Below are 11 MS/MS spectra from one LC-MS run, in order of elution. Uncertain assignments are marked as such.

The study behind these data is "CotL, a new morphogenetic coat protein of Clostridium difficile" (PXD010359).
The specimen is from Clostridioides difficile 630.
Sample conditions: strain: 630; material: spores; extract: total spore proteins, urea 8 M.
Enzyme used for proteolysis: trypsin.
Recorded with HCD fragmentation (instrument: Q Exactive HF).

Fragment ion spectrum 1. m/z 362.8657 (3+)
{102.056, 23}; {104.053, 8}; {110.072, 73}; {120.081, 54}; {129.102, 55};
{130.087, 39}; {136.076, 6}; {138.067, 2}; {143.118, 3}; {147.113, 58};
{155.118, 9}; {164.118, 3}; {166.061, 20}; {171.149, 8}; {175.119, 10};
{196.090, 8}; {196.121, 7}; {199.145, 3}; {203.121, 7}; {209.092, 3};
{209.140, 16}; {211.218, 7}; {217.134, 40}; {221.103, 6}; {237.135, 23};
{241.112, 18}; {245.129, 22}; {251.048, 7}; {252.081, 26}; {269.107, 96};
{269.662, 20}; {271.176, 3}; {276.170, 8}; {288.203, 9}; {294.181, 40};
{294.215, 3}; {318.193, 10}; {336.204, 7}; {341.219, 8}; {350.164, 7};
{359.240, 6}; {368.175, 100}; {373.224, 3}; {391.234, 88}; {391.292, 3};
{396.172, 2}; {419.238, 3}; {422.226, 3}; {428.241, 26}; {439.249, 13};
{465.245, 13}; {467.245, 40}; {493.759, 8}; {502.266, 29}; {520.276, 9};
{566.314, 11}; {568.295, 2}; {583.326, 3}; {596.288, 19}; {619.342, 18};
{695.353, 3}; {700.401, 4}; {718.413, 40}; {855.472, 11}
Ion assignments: 147.113 is y1 +K | 294.181 is y2 +F | 391.234 is y3 +P | 196.121 is y3(2+) | 520.276 is y4 +E | 619.342 is y5 +V | 718.413 is y6 +V | 855.472 is y7 +H | 428.241 is y7(2+) | 493.759 is y8(2+) +M | 368.175 is b3 +VMH | 467.245 is b4 +V | 566.314 is b5 +V | 695.353 is b6 +E | 129.102 is y1-18 | 130.087 is y1-17 | 276.170 is y2-18 | 373.224 is y3-18 | 502.266 is y4-18 | 700.401 is y6-18 | 419.238 is y7-18(2+) | 350.164 is b3-18 | 203.121 is a2 | 439.249 is a4 | 171.149 is int. VV-28 | 199.145 is int. VV | 209.140 is int. HV-28 | 217.134 is int. PF-28 | 237.135 is int. HV | 241.112 is int. MH-28 | 245.129 is int. PF | 269.107 is int. MH | 336.204 is int. HVV | 465.245 is int. HVVE | 102.056 is imm E | 104.053 is imm M | 110.072 is imm H | 120.081 is imm F
Leading candidate: VMHVVEPFK isolated at M+1
ID confidence: very strong, 99%

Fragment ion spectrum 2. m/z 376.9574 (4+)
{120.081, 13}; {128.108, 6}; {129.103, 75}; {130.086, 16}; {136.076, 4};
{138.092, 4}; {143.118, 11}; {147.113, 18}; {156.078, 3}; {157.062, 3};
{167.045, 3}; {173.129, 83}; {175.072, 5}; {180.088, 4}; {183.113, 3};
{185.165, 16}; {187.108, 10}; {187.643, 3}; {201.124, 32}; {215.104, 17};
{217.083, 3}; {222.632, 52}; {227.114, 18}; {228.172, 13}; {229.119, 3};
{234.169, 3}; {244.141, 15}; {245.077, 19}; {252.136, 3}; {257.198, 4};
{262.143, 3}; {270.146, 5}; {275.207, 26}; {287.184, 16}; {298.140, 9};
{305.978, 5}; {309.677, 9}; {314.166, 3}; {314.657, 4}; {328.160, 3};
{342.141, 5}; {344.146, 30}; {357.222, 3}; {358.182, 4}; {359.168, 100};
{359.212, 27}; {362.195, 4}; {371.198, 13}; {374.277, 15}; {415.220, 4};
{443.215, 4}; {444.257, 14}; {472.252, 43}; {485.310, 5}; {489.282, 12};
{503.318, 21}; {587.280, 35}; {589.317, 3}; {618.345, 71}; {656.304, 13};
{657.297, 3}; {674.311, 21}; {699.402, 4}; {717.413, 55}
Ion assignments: 147.113 is y1 +K | 275.207 is y2 +K | 374.277 is y3 +V | 187.643 is y3(2+) | 503.318 is y4 +E | 618.345 is y5 +D | 309.677 is y5(2+) | 717.413 is y6 +V | 359.212 is y6(2+) | 244.141 is b2 +SR | 359.168 is b3 +D | 180.088 is b3(2+) | 472.252 is b4 +I | 587.280 is b5 +D | 674.311 is b6 +S | 129.103 is y1-18 | 130.086 is y1-17 | 257.198 is y2-18 | 485.310 is y4-18 | 699.402 is y6-18 | 227.114 is b2-17 | 342.141 is b3-17 | 656.304 is b6-18 | 444.257 is a4 | 173.129 is int. SI-28 | 183.113 is int. SI-18 | 187.108 is int. VD-28 | 201.124 is int. SI | 215.104 is int. VD | 217.083 is int. DE-28 | 228.172 is int. VK | 229.119 is int. DI | 245.077 is int. DE | 344.146 is int. DID | 415.220 is int. DSIV | 443.215 is int. VDEV
Leading candidate: SRDIDSIVDEVKK isolated at M+1
ID confidence: very strong, 99%

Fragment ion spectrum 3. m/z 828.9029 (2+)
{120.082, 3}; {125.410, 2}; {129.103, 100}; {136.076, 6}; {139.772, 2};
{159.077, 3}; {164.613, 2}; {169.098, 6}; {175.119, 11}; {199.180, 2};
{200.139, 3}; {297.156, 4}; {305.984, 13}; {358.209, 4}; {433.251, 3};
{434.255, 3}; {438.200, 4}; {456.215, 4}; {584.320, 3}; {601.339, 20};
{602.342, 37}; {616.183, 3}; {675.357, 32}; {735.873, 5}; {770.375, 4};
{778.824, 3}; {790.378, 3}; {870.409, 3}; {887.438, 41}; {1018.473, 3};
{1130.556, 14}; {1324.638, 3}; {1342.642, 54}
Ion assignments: 175.119 is y1 +R | 675.357 is y5 | 790.378 is y6 +N[+0.9840] | 887.438 is y7 +P | 1130.556 is y10 +GSV | 1342.642 is y12 +PD | 735.873 is y13(2+) +K | 770.375 is b8 | 358.209 is y3-17 | 870.409 is y7-17 | 1324.638 is y12-18 | 297.156 is b3-18 | 159.077 is a2 | 200.139 is int. AK
Leading candidate: DAKPDGSVPN[+0.9840]NWISR
ID confidence: very strong, 98%

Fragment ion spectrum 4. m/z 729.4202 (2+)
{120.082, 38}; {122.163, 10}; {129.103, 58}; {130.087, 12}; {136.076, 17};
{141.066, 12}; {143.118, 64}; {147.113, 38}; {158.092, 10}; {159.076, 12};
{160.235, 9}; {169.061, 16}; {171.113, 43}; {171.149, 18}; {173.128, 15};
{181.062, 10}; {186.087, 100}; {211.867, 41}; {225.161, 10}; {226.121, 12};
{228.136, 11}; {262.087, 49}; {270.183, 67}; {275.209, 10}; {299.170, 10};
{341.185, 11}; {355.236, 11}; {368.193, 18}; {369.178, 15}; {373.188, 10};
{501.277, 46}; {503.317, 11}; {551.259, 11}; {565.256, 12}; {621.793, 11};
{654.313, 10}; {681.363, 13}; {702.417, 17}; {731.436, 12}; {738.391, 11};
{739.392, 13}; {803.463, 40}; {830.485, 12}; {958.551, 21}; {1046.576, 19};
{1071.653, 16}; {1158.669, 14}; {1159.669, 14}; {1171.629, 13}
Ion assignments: 147.113 is y1 +K | 275.209 is y2 +K | 503.317 is y4 +EV | 731.436 is y6 +VE | 830.485 is y7 +V | 958.551 is y8 +Q | 1071.653 is y9 +I | 1158.669 is y10 +S | 186.087 is b2 +AN | 299.170 is b3 +L | 129.103 is y1-18 | 130.087 is y1-17 | 169.061 is b2-17 | 368.193 is b4-18 | 369.178 is b4-17 | 158.092 is a2 | 1159.669 is y10 13C
Leading candidate: ANLSIQVVEEVKK isolated at M+1
ID confidence: very strong, 99%

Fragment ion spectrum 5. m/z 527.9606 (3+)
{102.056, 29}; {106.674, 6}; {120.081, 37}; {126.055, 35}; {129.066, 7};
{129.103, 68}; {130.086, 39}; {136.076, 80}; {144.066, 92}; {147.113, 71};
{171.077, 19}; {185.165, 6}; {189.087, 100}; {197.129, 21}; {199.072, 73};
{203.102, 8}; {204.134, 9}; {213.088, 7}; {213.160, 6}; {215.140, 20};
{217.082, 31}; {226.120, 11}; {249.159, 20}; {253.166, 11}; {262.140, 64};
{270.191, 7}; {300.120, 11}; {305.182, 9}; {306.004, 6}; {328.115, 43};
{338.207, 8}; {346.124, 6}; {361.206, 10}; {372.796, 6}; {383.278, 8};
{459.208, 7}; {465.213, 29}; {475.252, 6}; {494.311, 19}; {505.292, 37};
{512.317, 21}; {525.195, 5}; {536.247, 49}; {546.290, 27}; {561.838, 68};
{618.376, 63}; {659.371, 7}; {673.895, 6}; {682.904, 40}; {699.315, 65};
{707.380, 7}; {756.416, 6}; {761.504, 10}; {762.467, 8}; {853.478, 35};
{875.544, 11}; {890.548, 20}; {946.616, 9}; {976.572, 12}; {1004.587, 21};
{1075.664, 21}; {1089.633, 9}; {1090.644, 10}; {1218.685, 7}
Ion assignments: 147.113 is y1 +K | 262.140 is y2 +D | 361.206 is y3 +V | 475.252 is y4 +N | 546.290 is y5 +A | 659.371 is y6 +I | 756.416 is y7 +P | 853.478 is y8 +P | 505.292 is y9(2+) +R | 561.838 is y10(2+) +I | 618.376 is y11(2+) +L | 682.904 is y12(2+) +E | 217.082 is b2 +DT | 346.124 is b3 +E | 459.208 is b4 +L | 129.103 is y1-18 | 130.086 is y1-17 | 673.895 is y12-18(2+) | 199.072 is b2-18 | 328.115 is b3-18 | 189.087 is a2 | 270.191 is int. IR | 383.278 is int. LIR | 512.317 is int. ELIR | 102.056 is imm E
Leading candidate: DTELIRPPIANVDK isolated at M+1
ID confidence: very strong, 99%

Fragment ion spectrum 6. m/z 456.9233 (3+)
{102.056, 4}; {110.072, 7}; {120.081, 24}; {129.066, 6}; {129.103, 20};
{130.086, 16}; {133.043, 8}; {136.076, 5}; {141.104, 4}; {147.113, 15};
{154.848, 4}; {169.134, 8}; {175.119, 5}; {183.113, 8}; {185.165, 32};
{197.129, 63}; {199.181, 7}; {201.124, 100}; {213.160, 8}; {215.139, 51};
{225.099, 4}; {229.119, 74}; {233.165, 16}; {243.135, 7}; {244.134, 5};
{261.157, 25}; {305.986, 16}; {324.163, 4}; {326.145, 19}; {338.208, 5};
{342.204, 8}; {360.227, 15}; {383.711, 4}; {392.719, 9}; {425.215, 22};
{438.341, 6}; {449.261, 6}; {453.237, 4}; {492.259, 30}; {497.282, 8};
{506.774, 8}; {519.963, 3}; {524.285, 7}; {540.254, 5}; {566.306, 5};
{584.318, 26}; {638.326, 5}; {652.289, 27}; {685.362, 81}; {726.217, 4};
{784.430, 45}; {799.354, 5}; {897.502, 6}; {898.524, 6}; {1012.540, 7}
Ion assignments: 147.113 is y1 +K | 261.157 is y2 +N | 360.227 is y3 +V | 497.282 is y4 +H | 685.362 is y6 +TS | 392.719 is y7(2+) +V | 897.502 is y8 +L | 449.261 is y8(2+) | 1012.540 is y9 +D | 506.774 is y9(2+) | 243.135 is b2 +EL | 584.318 is b5 +IDL | 784.430 is b7 +VT | 129.103 is y1-18 | 130.086 is y1-17 | 244.134 is y2-17 | 566.306 is y5-18 | 383.711 is y7-18(2+) | 338.208 is b3-18 | 453.237 is b4-18 | 102.056 is a1 | 215.139 is a2 | 326.145 is int. TSH | 342.204 is int. LID | 425.215 is int. VTSH | 110.072 is imm H
Leading candidate: ELIDLVTSHVNK isolated at M+1
ID confidence: very strong, 99%

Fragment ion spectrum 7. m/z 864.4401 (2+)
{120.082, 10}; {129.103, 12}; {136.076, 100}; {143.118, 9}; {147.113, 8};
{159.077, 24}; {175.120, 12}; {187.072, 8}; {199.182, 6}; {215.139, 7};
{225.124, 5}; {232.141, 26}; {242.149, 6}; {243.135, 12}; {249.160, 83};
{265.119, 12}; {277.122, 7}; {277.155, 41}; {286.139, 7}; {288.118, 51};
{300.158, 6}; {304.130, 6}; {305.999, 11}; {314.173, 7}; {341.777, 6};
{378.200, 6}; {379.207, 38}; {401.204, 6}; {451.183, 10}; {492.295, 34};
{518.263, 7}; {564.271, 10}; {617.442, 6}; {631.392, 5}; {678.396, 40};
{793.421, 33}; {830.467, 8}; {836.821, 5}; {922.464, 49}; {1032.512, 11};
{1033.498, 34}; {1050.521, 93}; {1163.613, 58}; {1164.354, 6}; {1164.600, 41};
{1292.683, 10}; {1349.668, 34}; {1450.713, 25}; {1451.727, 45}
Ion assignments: 175.120 is y1 +R | 232.141 is y2 +G | 379.207 is y3 +F | 492.295 is y4 +L | 678.396 is y6 +SV | 793.421 is y7 +D | 922.464 is y8 +E | 1050.521 is y9 +Q | 1163.613 is y10 +I | 1349.668 is y12 +GE | 1450.713 is y13 +T | 277.155 is b2 +IY | 378.200 is b3 +T | 564.271 is b5 +GE | 1032.512 is y9-18 | 1033.498 is y9-17 | 249.160 is a2 | 159.077 is int. TG | 187.072 is int. GE | 215.139 is int. EI-28 | 225.124 is int. EI-18 | 242.149 is int. IQ | 243.135 is int. EI | 265.119 is int. YT | 288.118 is int. TGE | 300.158 is int. GEI | 401.204 is int. TGEI | 451.183 is int. YTGE | 120.082 is imm F | 136.076 is imm Y | 1451.727 is y13 13C
Leading candidate: IYTGEIQEDSVLFGR isolated at M+1
ID confidence: very strong, 99%

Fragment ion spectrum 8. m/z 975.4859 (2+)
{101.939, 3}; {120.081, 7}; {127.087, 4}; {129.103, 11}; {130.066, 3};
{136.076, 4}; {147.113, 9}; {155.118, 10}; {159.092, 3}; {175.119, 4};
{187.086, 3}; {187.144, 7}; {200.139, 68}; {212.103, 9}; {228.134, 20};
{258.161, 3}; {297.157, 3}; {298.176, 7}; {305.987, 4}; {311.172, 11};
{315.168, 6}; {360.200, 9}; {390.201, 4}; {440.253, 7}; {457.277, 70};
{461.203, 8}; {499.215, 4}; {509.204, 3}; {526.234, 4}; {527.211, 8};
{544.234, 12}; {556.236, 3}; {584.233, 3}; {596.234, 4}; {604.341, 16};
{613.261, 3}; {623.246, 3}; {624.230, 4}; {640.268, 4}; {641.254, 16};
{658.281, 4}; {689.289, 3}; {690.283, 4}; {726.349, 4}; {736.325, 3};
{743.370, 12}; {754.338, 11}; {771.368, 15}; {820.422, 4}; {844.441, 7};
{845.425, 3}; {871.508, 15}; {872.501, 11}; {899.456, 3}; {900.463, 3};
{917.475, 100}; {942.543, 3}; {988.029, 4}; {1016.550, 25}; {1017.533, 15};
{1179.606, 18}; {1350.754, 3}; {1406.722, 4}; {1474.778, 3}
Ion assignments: 147.113 is y1 +K | 457.277 is y4 +PNV | 604.341 is y5 +F | 820.422 is y7 +SE | 917.475 is y8 +P | 1016.550 is y9 +V | 1179.606 is y10 +Y | 1406.722 is y13 +GGL | 228.134 is b2 +[+57.0215]-GI | 315.168 is b3 +S | 544.234 is b5 +ND | 658.281 is b7 +GG | 771.368 is b8 +L | 129.103 is y1-18 | 440.253 is y4-17 | 899.456 is y8-18 | 297.157 is b3-18 | 526.234 is b5-18 | 527.211 is b5-17 | 584.233 is b6-17 | 640.268 is b7-18 | 641.254 is b7-17 | 754.338 is b8-17 | 200.139 is a2 | 743.370 is a8 | 212.103 is int. PN | 311.172 is int. PNV | 461.203 is int. PSEF | 120.081 is imm F | 136.076 is imm Y | 900.463 is y8-18 13C
Leading candidate: [+57.0215]-GISNDGGLYVPSEFPNVK
ID confidence: weak, 60%

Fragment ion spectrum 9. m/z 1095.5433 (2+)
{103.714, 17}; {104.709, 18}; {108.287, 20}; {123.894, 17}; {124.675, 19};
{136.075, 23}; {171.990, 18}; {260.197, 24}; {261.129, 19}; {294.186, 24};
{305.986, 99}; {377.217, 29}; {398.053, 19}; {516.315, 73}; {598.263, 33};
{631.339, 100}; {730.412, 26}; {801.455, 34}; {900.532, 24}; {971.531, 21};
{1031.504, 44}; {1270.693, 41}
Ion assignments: 260.197 is y2 +IK | 516.315 is y5 +AGQ | 631.339 is y6 +N[+0.9840] | 730.412 is y7 +V | 801.455 is y8 +A | 900.532 is y9 +V | 1270.693 is y13
Leading candidate: SGETEDSTIADLAVAVN[+0.9840]AGQIK
ID confidence: strong, 90%

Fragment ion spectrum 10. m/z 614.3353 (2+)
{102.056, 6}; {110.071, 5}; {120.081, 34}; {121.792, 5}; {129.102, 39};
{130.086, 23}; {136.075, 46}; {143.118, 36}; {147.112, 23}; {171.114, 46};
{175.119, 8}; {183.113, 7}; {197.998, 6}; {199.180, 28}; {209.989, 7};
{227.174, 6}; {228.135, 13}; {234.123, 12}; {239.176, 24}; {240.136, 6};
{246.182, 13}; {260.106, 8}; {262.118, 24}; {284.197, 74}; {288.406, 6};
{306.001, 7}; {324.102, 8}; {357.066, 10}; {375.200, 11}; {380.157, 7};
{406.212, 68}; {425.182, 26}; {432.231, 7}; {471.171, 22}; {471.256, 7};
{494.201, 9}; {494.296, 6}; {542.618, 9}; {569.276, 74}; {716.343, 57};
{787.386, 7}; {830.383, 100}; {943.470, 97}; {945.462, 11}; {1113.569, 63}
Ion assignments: 147.112 is y1 +K | 246.182 is y2 +V | 406.212 is y3 +C[+57.0215] | 569.276 is y4 +Y | 716.343 is y5 +F | 830.383 is y6 +N | 943.470 is y7 +L | 1113.569 is y9 +GI | 171.114 is b2 +IG | 284.197 is b3 +I | 129.102 is y1-18 | 130.086 is y1-17 | 494.296 is b5-17 | 143.118 is a2 | 199.180 is int. IL-28 | 227.174 is int. IL | 228.135 is int. LN | 234.123 is int. NF-28 | 260.106 is int. C[+57.0215]V | 262.118 is int. NF | 324.102 is int. YC[+57.0215] | 375.200 is int. LNF | 425.182 is int. NFY | 471.171 is int. FYC[+57.0215] | 120.081 is imm F | 136.075 is imm Y
Leading candidate: IGILNFYC[+57.0215]VK isolated at M+1
ID confidence: very strong, 99%

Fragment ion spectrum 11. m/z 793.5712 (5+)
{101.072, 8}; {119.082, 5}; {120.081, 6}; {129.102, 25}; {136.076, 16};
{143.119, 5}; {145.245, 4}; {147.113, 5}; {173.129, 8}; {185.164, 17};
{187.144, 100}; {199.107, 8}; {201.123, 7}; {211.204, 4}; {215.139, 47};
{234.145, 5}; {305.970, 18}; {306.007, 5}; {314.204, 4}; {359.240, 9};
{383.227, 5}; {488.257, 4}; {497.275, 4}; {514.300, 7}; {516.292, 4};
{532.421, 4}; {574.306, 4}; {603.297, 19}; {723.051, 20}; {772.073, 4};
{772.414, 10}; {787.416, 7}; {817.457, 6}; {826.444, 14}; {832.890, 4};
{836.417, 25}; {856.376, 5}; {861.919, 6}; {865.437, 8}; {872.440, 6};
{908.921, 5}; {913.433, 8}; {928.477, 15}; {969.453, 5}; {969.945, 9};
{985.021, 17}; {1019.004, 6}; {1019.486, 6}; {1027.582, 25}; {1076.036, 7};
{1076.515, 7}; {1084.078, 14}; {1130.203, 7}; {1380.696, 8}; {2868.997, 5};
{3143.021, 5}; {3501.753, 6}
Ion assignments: 359.240 is y3 +ALR | 865.437 is y7 | 497.275 is y8(2+) +K | 969.945 is y16(2+) | 1019.486 is y17(2+) +V | 1076.036 is y18(2+) +I | 1130.203 is y29(3+) | 215.139 is b2 +TL | 314.204 is b3 +V | 187.144 is a2 | 120.081 is imm F | 136.076 is imm Y
Leading candidate: TLVTC[+57.0215]DSFGSHYSNDKIVNTLDEDEEKDYLDALR isolated at M+1
ID confidence: strong, 85%